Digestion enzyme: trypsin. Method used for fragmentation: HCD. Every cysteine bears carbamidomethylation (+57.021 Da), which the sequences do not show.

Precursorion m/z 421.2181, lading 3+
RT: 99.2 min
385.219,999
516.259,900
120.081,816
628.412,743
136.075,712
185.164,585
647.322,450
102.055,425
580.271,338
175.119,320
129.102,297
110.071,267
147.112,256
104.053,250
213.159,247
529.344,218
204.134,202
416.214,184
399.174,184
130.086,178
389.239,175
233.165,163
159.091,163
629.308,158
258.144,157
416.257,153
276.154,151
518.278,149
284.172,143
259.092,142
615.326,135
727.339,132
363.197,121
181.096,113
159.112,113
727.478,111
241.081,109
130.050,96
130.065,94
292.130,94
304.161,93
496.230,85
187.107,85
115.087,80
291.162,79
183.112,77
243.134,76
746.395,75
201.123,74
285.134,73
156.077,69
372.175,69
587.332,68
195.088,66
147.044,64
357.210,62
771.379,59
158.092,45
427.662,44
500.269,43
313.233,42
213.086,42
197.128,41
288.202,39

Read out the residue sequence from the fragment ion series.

The precursor is at m/z 421.2181, its charge is 3+, and its neutral mass is 1260.632 Da.

The y series is read from the C-terminus and starts from water plus a proton (19.018):
y1 147.112: +128.094 = K
y2 276.154: +129.042 = E
y3 389.239: +113.085 = L/I
y4 518.278: +129.039 = E
y5 647.322: +129.044 = E
y6 746.395: +99.073 = V
Subtract the last y ion from the whole peptide (MH+): 515.24 = a gap that this step does not resolve

b series read N-terminus first; origin at a proton (1.007):
b 385.219: +384.212 = a gap that this step does not resolve
b 516.259: +131.040 = M
b 615.326: +99.067 = V

These steps get as far as [384.212 Da]MVEELEK, leaving the gaps open. Leu and Ile weigh the same, so both are written L.

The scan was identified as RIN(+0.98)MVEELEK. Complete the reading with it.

The gap of 384.212 is RIN(+0.98), calculated 384.212.
The peptide's calculated mass is 1260.638 Da.

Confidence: 99%
Assigned peaks:
y1 147.112
y2 276.154
y3 389.239
y4 518.278
y5 647.322
y6 746.395
b3 385.219
b4 516.259
b5 615.326
y1-H2O 129.102
y1-NH3 130.086
y2-H2O 258.144
y4-H2O 500.269
y5-H2O 629.308
b6-NH3 727.339
a5 587.332
int. EEL 372.175
E immonium 102.055
M immonium 104.053